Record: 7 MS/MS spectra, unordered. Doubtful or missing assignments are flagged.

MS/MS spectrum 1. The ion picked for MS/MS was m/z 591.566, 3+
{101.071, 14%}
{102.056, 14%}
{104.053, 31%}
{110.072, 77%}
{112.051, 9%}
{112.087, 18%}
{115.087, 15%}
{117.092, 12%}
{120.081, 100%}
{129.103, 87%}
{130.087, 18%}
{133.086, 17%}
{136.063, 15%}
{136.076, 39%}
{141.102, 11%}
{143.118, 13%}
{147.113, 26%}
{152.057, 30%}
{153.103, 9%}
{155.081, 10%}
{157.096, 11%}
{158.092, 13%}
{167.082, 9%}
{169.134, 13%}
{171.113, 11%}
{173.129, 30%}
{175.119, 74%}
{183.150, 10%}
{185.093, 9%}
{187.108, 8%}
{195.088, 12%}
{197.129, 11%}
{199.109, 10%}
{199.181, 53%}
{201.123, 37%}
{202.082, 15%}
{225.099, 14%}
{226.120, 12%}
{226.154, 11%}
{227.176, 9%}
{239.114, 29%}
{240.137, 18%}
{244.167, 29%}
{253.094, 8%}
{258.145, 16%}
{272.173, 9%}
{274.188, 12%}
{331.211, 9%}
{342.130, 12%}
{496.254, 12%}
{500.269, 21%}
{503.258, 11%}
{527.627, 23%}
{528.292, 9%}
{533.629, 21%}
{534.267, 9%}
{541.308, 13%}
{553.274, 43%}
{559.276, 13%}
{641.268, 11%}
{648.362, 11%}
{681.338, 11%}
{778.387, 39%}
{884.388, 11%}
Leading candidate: THTTMSMDS(+79.97)FGSSFR via the M+1 peak - 35% or THTTMS(+79.97)MDSFGSSFR via the M+1 peak - 20% or THTT(+79.97)MSMDSFGSSFR via the M+1 peak - 10% or THT(+79.97)TMSMDSFGSSFR via the M+1 peak - 10%
Identified fragments (top candidate):
{101.071, 14%} unknown
{102.056, 14%} unknown
{104.053, 31%} immonium M
{110.072, 77%} immonium H
{112.051, 9%} unknown
{112.087, 18%} immonium R-NH3
{115.087, 15%} unknown
{117.092, 12%} unknown
{120.081, 100%} immonium F
{129.103, 87%} unknown
{130.087, 18%} unknown
{133.086, 17%} unknown
{136.063, 15%} unknown
{136.076, 39%} unknown
{141.102, 11%} unknown
{143.118, 13%} unknown
{147.113, 26%} unknown
{152.057, 30%} unknown
{153.103, 9%} unknown
{155.081, 10%} unknown
{157.096, 11%} unknown
{158.092, 13%} y1-NH3
{167.082, 9%} unknown
{169.134, 13%} unknown
{171.113, 11%} unknown
{173.129, 30%} unknown
{175.119, 74%} y1
{183.150, 10%} unknown
{185.093, 9%} unknown
{187.108, 8%} unknown
{195.088, 12%} unknown
{197.129, 11%} unknown
{199.109, 10%} unknown
{199.181, 53%} unknown
{201.123, 37%} unknown
{202.082, 15%} unknown
{225.099, 14%} unknown
{226.120, 12%} unknown
{226.154, 11%} unknown
{227.176, 9%} unknown
{239.114, 29%} b2
{240.137, 18%} unknown
{244.167, 29%} unknown
{253.094, 8%} unknown
{258.145, 16%} unknown
{272.173, 9%} unknown
{274.188, 12%} unknown
{331.211, 9%} unknown
{342.130, 12%} unknown
{496.254, 12%} y4
{500.269, 21%} unknown
{503.258, 11%} unknown
{527.627, 23%} unknown
{528.292, 9%} unknown
{533.629, 21%} unknown
{534.267, 9%} unknown
{541.308, 13%} unknown
{553.274, 43%} y5
{559.276, 13%} unknown
{641.268, 11%} b6-H2O
{648.362, 11%} unknown
{681.338, 11%} unknown
{778.387, 39%} unknown
{884.388, 11%} y8-H3PO4

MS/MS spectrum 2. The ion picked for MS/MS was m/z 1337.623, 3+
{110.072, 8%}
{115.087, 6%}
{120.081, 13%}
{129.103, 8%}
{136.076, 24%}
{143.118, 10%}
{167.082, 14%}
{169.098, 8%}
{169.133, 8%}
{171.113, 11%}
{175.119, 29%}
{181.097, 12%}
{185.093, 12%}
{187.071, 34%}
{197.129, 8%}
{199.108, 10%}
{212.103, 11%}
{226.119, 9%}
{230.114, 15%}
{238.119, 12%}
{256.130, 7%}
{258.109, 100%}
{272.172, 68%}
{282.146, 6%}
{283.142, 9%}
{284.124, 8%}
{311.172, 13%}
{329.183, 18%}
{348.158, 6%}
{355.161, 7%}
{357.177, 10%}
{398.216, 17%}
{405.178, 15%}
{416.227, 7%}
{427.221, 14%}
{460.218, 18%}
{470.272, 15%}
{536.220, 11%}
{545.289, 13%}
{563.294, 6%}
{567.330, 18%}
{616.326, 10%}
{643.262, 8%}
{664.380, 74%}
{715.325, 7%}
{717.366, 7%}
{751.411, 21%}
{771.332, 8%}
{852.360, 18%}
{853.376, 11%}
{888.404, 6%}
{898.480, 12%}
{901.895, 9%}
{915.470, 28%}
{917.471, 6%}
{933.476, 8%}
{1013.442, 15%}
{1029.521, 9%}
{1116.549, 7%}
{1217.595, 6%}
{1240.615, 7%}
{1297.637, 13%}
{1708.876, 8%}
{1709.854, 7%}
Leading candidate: S(+79.97)PSVNNLETFGATIPSYGMPSAPVTNGPNMFSPPPPTR via the M+1 peak - 35% or SPS(+79.97)VNNLETFGATIPSYGMPSAPVTNGPNMFSPPPPTR via the M+1 peak - 15% or SPSVNNLETFGATIPSY(+79.97)GMPSAPVTNGPNMFSPPPPTR via the M+1 peak - 10% or SPSVNNLETFGAT(+79.97)IPSYGMPSAPVTNGPNMFSPPPPTR via the M+1 peak - 10%
Identified fragments (top candidate):
{110.072, 8%} unknown
{115.087, 6%} unknown
{120.081, 13%} immonium F
{129.103, 8%} unknown
{136.076, 24%} immonium Y
{143.118, 10%} unknown
{167.082, 14%} b2-H3PO4
{169.098, 8%} unknown
{169.133, 8%} unknown
{171.113, 11%} unknown
{175.119, 29%} y1
{181.097, 12%} unknown
{185.093, 12%} unknown
{187.071, 34%} unknown
{197.129, 8%} unknown
{199.108, 10%} unknown
{212.103, 11%} internal-GAT-H2O
{226.119, 9%} unknown
{230.114, 15%} internal-GAT
{238.119, 12%} internal-PSA-H2O
{256.130, 7%} internal-PSA
{258.109, 100%} unknown
{272.172, 68%} unknown
{282.146, 6%} internal-SPP
{283.142, 9%} unknown
{284.124, 8%} unknown
{311.172, 13%} unknown
{329.183, 18%} unknown
{348.158, 6%} internal-PSY
{355.161, 7%} unknown
{357.177, 10%} internal-NLE
{398.216, 17%} unknown
{405.178, 15%} internal-PSYG
{416.227, 7%} unknown
{427.221, 14%} unknown
{460.218, 18%} unknown
{470.272, 15%} y4
{536.220, 11%} internal-PSYGM
{545.289, 13%} unknown
{563.294, 6%} unknown
{567.330, 18%} y5
{616.326, 10%} unknown
{643.262, 8%} unknown
{664.380, 74%} y6
{715.325, 7%} unknown
{717.366, 7%} unknown
{751.411, 21%} y7
{771.332, 8%} unknown
{852.360, 18%} unknown
{853.376, 11%} unknown
{888.404, 6%} unknown
{898.480, 12%} y8
{901.895, 9%} unknown
{915.470, 28%} unknown
{917.471, 6%} unknown
{933.476, 8%} unknown
{1013.442, 15%} unknown
{1029.521, 9%} y9
{1116.549, 7%} unknown
{1217.595, 6%} unknown
{1240.615, 7%} y11
{1297.637, 13%} y12
{1708.876, 8%} unknown
{1709.854, 7%} unknown

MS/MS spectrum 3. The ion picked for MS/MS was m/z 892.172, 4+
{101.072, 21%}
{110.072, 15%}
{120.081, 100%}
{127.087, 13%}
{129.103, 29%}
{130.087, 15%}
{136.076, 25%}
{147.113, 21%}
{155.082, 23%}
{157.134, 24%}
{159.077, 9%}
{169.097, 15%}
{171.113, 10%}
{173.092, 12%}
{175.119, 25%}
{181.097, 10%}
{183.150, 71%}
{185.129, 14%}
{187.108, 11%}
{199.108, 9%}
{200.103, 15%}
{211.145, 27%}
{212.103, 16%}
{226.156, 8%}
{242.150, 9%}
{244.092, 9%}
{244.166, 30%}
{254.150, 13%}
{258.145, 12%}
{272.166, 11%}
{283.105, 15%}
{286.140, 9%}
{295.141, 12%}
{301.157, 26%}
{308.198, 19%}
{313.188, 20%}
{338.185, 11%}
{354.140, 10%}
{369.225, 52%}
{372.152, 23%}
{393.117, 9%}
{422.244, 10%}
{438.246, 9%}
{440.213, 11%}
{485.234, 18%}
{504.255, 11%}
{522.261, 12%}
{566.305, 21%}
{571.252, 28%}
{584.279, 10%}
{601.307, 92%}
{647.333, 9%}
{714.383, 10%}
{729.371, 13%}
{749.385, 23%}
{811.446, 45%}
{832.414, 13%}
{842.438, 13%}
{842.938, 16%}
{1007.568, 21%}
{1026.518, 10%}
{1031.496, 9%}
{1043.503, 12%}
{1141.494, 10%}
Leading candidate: GDAGALPPLPGAGS(+79.97)QSAGPGVSALAAALSNTYGAS(+79.97)PPR via the M+2 peak - 25% or GDAGALPPLPGAGSQS(+79.97)AGPGVSALAAALSNTYGAS(+79.97)PPR via the M+2 peak - 15% or GDAGALPPLPGAGSQSAGPGVS(+79.97)ALAAALSNTYGAS(+79.97)PPR via the M+2 peak - 15%
Identified fragments (top candidate):
{101.072, 21%} immonium Q
{110.072, 15%} unknown
{120.081, 100%} unknown
{127.087, 13%} unknown
{129.103, 29%} unknown
{130.087, 15%} unknown
{136.076, 25%} immonium Y
{147.113, 21%} unknown
{155.082, 23%} unknown
{157.134, 24%} unknown
{159.077, 9%} unknown
{169.097, 15%} unknown
{171.113, 10%} unknown
{173.092, 12%} unknown
{175.119, 25%} y1
{181.097, 10%} unknown
{183.150, 71%} unknown
{185.129, 14%} unknown
{187.108, 11%} unknown
{199.108, 9%} unknown
{200.103, 15%} unknown
{211.145, 27%} unknown
{212.103, 16%} unknown
{226.156, 8%} unknown
{242.150, 9%} unknown
{244.092, 9%} b3
{244.166, 30%} unknown
{254.150, 13%} unknown
{258.145, 12%} unknown
{272.166, 11%} unknown
{283.105, 15%} b4-H2O
{286.140, 9%} unknown
{295.141, 12%} unknown
{301.157, 26%} unknown
{308.198, 19%} unknown
{313.188, 20%} unknown
{338.185, 11%} unknown
{354.140, 10%} b5-H2O
{369.225, 52%} y3
{372.152, 23%} b5
{393.117, 9%} unknown
{422.244, 10%} unknown
{438.246, 9%} y4-H3PO4
{440.213, 11%} unknown
{485.234, 18%} b6
{504.255, 11%} unknown
{522.261, 12%} unknown
{566.305, 21%} y6-H3PO4
{571.252, 28%} unknown
{584.279, 10%} unknown
{601.307, 92%} unknown
{647.333, 9%} unknown
{714.383, 10%} unknown
{729.371, 13%} y7-H3PO4
{749.385, 23%} unknown
{811.446, 45%} unknown
{832.414, 13%} unknown
{842.438, 13%} unknown
{842.938, 16%} unknown
{1007.568, 21%} unknown
{1026.518, 10%} unknown
{1031.496, 9%} y10-H3PO4
{1043.503, 12%} unknown
{1141.494, 10%} unknown

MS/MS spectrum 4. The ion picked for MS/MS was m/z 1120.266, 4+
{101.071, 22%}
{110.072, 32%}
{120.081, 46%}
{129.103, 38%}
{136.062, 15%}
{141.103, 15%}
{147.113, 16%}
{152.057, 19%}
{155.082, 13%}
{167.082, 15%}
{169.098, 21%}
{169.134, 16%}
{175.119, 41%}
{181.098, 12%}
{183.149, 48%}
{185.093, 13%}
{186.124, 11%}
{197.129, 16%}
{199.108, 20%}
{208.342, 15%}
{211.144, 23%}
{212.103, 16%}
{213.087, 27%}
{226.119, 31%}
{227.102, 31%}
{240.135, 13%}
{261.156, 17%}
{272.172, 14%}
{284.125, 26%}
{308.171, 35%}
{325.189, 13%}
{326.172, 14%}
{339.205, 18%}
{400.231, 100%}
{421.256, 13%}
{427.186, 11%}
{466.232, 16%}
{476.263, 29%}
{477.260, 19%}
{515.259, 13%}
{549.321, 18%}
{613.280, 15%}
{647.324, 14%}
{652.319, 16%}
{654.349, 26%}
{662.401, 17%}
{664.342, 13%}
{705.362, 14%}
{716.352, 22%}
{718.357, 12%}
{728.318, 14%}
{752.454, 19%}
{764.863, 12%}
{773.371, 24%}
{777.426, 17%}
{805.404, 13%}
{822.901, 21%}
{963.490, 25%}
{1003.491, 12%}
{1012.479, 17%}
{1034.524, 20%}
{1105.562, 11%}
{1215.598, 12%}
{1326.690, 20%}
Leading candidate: LGHLQLDADAAS(+79.97)EQNVLPDASLEDTTPST(+79.97)PQFSHLDQLNK via the M+2 peak - 65% or LGHLQLDADAAS(+79.97)EQNVLPDASLEDTT(+79.97)PSTPQFSHLDQLNK via the M+2 peak - 10% or LGHLQLDADAAS(+79.97)EQNVLPDASLEDTTPSTPQFS(+79.97)HLDQLNK via the M+2 peak - 5%
Identified fragments (top candidate):
{101.071, 22%} immonium Q
{110.072, 32%} immonium H
{120.081, 46%} immonium F
{129.103, 38%} y1-H2O
{136.062, 15%} unknown
{141.103, 15%} unknown
{147.113, 16%} y1
{152.057, 19%} unknown
{155.082, 13%} unknown
{167.082, 15%} unknown
{169.098, 21%} unknown
{169.134, 16%} unknown
{175.119, 41%} unknown
{181.098, 12%} unknown
{183.149, 48%} unknown
{185.093, 13%} unknown
{186.124, 11%} unknown
{197.129, 16%} unknown
{199.108, 20%} unknown
{208.342, 15%} unknown
{211.144, 23%} unknown
{212.103, 16%} unknown
{213.087, 27%} unknown
{226.119, 31%} unknown
{227.102, 31%} unknown
{240.135, 13%} unknown
{261.156, 17%} y2
{272.172, 14%} unknown
{284.125, 26%} internal-PDA
{308.171, 35%} b3
{325.189, 13%} unknown
{326.172, 14%} internal-LPD
{339.205, 18%} unknown
{400.231, 100%} unknown
{421.256, 13%} b4
{427.186, 11%} unknown
{466.232, 16%} unknown
{476.263, 29%} unknown
{477.260, 19%} unknown
{515.259, 13%} unknown
{549.321, 18%} b5
{613.280, 15%} internal-PDASLE
{647.324, 14%} unknown
{652.319, 16%} b13-H3PO4++
{654.349, 26%} unknown
{662.401, 17%} b6
{664.342, 13%} unknown
{705.362, 14%} y12-H3PO4++
{716.352, 22%} b14-H3PO4++
{718.357, 12%} unknown
{728.318, 14%} unknown
{752.454, 19%} unknown
{764.863, 12%} unknown
{773.371, 24%} b15-H3PO4++
{777.426, 17%} b7
{805.404, 13%} unknown
{822.901, 21%} b16-H3PO4++
{963.490, 25%} b9
{1003.491, 12%} unknown
{1012.479, 17%} unknown
{1034.524, 20%} b10
{1105.562, 11%} b11
{1215.598, 12%} unknown
{1326.690, 20%} y11

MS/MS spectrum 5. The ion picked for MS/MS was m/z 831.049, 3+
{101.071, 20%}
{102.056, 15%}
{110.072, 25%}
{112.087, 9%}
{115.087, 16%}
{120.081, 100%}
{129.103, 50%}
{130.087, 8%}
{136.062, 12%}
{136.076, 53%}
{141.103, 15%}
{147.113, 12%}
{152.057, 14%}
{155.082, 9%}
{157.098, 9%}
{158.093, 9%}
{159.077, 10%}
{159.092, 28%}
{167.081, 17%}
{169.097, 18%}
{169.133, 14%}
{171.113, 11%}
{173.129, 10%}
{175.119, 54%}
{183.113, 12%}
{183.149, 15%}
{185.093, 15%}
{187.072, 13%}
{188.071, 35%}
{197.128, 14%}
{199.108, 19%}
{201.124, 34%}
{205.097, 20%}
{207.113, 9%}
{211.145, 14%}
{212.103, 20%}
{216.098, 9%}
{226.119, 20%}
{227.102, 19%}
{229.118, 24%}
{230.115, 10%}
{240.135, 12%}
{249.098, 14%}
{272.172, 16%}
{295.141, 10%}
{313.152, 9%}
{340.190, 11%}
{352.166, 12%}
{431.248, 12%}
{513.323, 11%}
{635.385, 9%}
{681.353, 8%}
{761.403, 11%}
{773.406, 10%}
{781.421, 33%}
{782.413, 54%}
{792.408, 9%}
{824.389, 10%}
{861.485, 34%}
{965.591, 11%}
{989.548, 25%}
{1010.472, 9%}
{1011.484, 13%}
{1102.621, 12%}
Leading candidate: GDSEAHSPS(+79.97)PNTQLGAPEITFVR via the M+1 peak - 25% or GDSEAHS(+79.97)PSPNTQLGAPEITFVR via the M+1 peak - 25%
Identified fragments (top candidate):
{101.071, 20%} immonium Q
{102.056, 15%} immonium E
{110.072, 25%} immonium H
{112.087, 9%} immonium R-NH3
{115.087, 16%} unknown
{120.081, 100%} immonium F
{129.103, 50%} unknown
{130.087, 8%} unknown
{136.062, 12%} unknown
{136.076, 53%} unknown
{141.103, 15%} unknown
{147.113, 12%} unknown
{152.057, 14%} unknown
{155.082, 9%} unknown
{157.098, 9%} unknown
{158.093, 9%} y1-NH3
{159.077, 10%} unknown
{159.092, 28%} unknown
{167.081, 17%} unknown
{169.097, 18%} unknown
{169.133, 14%} unknown
{171.113, 11%} unknown
{173.129, 10%} unknown
{175.119, 54%} y1
{183.113, 12%} unknown
{183.149, 15%} unknown
{185.093, 15%} unknown
{187.072, 13%} unknown
{188.071, 35%} unknown
{197.128, 14%} unknown
{199.108, 19%} unknown
{201.124, 34%} unknown
{205.097, 20%} unknown
{207.113, 9%} unknown
{211.145, 14%} unknown
{212.103, 20%} unknown
{216.098, 9%} unknown
{226.119, 20%} internal-GAP
{227.102, 19%} unknown
{229.118, 24%} unknown
{230.115, 10%} unknown
{240.135, 12%} unknown
{249.098, 14%} unknown
{272.172, 16%} unknown
{295.141, 10%} internal-PNT-H2O
{313.152, 9%} internal-PNT
{340.190, 11%} internal-PEI
{352.166, 12%} unknown
{431.248, 12%} y7++
{513.323, 11%} unknown
{635.385, 9%} y5
{681.353, 8%} unknown
{761.403, 11%} unknown
{773.406, 10%} unknown
{781.421, 33%} unknown
{782.413, 54%} unknown
{792.408, 9%} unknown
{824.389, 10%} unknown
{861.485, 34%} y7
{965.591, 11%} unknown
{989.548, 25%} y9
{1010.472, 9%} unknown
{1011.484, 13%} unknown
{1102.621, 12%} y10

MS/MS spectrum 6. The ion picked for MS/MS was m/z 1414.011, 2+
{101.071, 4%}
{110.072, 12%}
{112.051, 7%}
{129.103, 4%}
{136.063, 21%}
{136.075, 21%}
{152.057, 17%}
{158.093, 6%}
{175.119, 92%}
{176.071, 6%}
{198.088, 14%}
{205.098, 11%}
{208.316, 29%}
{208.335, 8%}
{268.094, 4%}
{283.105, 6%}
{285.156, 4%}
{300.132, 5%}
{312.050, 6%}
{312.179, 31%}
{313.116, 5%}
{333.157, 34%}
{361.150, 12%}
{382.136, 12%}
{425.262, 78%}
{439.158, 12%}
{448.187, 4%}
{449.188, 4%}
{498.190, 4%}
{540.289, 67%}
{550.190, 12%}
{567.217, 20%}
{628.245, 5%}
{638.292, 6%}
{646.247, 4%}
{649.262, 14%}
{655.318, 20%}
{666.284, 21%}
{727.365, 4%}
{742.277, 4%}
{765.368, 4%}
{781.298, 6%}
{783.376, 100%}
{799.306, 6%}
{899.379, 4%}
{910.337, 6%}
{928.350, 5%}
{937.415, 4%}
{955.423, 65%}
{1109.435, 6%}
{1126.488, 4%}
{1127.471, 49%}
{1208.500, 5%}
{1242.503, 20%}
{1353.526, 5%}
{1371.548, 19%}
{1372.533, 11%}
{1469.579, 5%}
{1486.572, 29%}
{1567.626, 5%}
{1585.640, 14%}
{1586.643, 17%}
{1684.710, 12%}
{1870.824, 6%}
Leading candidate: GASYS(+79.97)S(+79.97)ENGQVVDEDGDGDGADDLHR via the M+2 peak - 65% or GAS(+79.97)YSS(+79.97)ENGQVVDEDGDGDGADDLHR via the M+2 peak - 30%
Species: Neurospora crassa
Identified fragments (top candidate):
{101.071, 4%} a2
{110.072, 12%} immonium H
{112.051, 7%} unknown
{129.103, 4%} unknown
{136.063, 21%} unknown
{136.075, 21%} immonium Y
{152.057, 17%} unknown
{158.093, 6%} y1-NH3
{175.119, 92%} y1
{176.071, 6%} unknown
{198.088, 14%} b3-H2O
{205.098, 11%} unknown
{208.316, 29%} unknown
{208.335, 8%} unknown
{268.094, 4%} unknown
{283.105, 6%} unknown
{285.156, 4%} internal-GQV
{300.132, 5%} internal-NGQ
{312.050, 6%} unknown
{312.179, 31%} y2
{313.116, 5%} unknown
{333.157, 34%} unknown
{361.150, 12%} b4-H2O
{382.136, 12%} unknown
{425.262, 78%} y3
{439.158, 12%} unknown
{448.187, 4%} b5-H3PO4
{449.188, 4%} unknown
{498.190, 4%} unknown
{540.289, 67%} y4
{550.190, 12%} unknown
{567.217, 20%} unknown
{628.245, 5%} unknown
{638.292, 6%} y5-NH3
{646.247, 4%} unknown
{649.262, 14%} unknown
{655.318, 20%} y5
{666.284, 21%} unknown
{727.365, 4%} unknown
{742.277, 4%} unknown
{765.368, 4%} y7-H2O
{781.298, 6%} unknown
{783.376, 100%} y7
{799.306, 6%} unknown
{899.379, 4%} unknown
{910.337, 6%} unknown
{928.350, 5%} unknown
{937.415, 4%} y9-H2O
{955.423, 65%} y9
{1109.435, 6%} unknown
{1126.488, 4%} unknown
{1127.471, 49%} y11
{1208.500, 5%} unknown
{1242.503, 20%} y12
{1353.526, 5%} y13-H2O
{1371.548, 19%} y13
{1372.533, 11%} unknown
{1469.579, 5%} unknown
{1486.572, 29%} y14
{1567.626, 5%} y15-H2O
{1585.640, 14%} y15
{1586.643, 17%} y15 isotope
{1684.710, 12%} y16
{1870.824, 6%} unknown

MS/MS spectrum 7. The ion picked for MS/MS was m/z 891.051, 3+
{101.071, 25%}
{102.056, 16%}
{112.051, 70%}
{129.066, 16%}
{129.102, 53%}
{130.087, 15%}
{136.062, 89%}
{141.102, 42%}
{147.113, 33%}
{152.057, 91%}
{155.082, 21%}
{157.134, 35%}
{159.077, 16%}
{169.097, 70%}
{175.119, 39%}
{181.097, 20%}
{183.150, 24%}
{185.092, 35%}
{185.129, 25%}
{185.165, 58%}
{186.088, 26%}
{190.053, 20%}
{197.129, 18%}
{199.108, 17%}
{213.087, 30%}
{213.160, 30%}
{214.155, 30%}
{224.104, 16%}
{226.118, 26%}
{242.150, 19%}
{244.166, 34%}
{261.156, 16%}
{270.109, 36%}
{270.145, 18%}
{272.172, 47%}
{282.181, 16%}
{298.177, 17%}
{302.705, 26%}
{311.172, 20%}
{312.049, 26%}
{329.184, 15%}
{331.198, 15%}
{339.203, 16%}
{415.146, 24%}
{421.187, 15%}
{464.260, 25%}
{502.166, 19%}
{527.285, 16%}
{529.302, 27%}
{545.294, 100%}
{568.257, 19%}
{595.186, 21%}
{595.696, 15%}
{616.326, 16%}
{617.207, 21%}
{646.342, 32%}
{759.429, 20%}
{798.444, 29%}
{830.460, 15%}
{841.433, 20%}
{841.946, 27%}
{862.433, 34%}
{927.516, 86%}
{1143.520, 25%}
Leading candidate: LVPDSDSDSDSDADAT(+79.97)APALTPATEK via the M+2 peak - 45% or LVPDSDS(+79.97)DSDSDADATAPALTPATEK via the M+2 peak - 10% or LVPDS(+79.97)DSDSDSDADATAPALTPATEK via the M+2 peak - 10% or LVPDSDSDSDS(+79.97)DADATAPALTPATEK via the M+2 peak - 10%
Identified fragments (top candidate):
{101.071, 25%} unknown
{102.056, 16%} immonium E
{112.051, 70%} unknown
{129.066, 16%} unknown
{129.102, 53%} y1-H2O
{130.087, 15%} y1-NH3
{136.062, 89%} unknown
{141.102, 42%} unknown
{147.113, 33%} y1
{152.057, 91%} unknown
{155.082, 21%} unknown
{157.134, 35%} unknown
{159.077, 16%} unknown
{169.097, 70%} unknown
{175.119, 39%} unknown
{181.097, 20%} unknown
{183.150, 24%} unknown
{185.092, 35%} unknown
{185.129, 25%} unknown
{185.165, 58%} a2
{186.088, 26%} unknown
{190.053, 20%} unknown
{197.129, 18%} unknown
{199.108, 17%} unknown
{213.087, 30%} unknown
{213.160, 30%} b2
{214.155, 30%} unknown
{224.104, 16%} unknown
{226.118, 26%} unknown
{242.150, 19%} unknown
{244.166, 34%} unknown
{261.156, 16%} unknown
{270.109, 36%} unknown
{270.145, 18%} internal-TPA
{272.172, 47%} unknown
{282.181, 16%} internal-PAL
{298.177, 17%} unknown
{302.705, 26%} unknown
{311.172, 20%} unknown
{312.049, 26%} unknown
{329.184, 15%} unknown
{331.198, 15%} unknown
{339.203, 16%} unknown
{415.146, 24%} internal-PDSD
{421.187, 15%} unknown
{464.260, 25%} y9++
{502.166, 19%} unknown
{527.285, 16%} y5-H2O
{529.302, 27%} unknown
{545.294, 100%} y5
{568.257, 19%} unknown
{595.186, 21%} unknown
{595.696, 15%} unknown
{616.326, 16%} unknown
{617.207, 21%} internal-PDSDSD
{646.342, 32%} y6
{759.429, 20%} y7
{798.444, 29%} unknown
{830.460, 15%} y8
{841.433, 20%} unknown
{841.946, 27%} unknown
{862.433, 34%} unknown
{927.516, 86%} y9
{1143.520, 25%} unknown

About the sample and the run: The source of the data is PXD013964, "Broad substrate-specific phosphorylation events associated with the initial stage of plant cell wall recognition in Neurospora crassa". Derived from Neurospora crassa. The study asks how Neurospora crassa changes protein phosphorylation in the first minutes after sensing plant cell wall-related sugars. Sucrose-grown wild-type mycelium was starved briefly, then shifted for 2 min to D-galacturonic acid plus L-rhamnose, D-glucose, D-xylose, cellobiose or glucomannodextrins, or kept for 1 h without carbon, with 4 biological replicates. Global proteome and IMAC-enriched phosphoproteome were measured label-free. Enzyme: trypsin. MS used: Q Exactive.